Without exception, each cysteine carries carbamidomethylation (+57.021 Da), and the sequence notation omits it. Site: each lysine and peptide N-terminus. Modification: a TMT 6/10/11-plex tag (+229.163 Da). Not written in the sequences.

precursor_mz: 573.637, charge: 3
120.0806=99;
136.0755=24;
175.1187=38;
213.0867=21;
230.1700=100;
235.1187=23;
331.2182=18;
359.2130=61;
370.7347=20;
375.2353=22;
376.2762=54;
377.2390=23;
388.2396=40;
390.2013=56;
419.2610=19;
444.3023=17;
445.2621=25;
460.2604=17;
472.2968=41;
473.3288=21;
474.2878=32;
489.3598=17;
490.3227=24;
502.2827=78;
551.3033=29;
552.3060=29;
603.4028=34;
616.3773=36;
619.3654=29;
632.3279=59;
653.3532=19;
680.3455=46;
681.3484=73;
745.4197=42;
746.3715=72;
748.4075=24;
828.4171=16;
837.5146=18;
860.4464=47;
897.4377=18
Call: CIENLDELQSLR (confidence 0.99)
Mods: only the fixed ones; Elemental formula: C69[13C]4H124N19[15N]O25S; Share of listed intensity explained: 32%; Bond coverage: 8 of 11; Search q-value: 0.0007; Neutral mass: 1717.889 Da
Peak identities: 175.1187 y(1) | 375.2353 y(3) | 616.3773 y(5) | 745.4197 y(6) | 860.4464 y(7) | 390.2013 b(1) | 632.3279 b(3) | 746.3715 b(4) | 230.1700 tag ion

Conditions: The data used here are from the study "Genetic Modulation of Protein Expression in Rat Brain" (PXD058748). Source organism: Rattus norvegicus. Sample details: material: whole brain. The peptides come from proteins digested with trypsin. Measured on Orbitrap Fusion (HCD).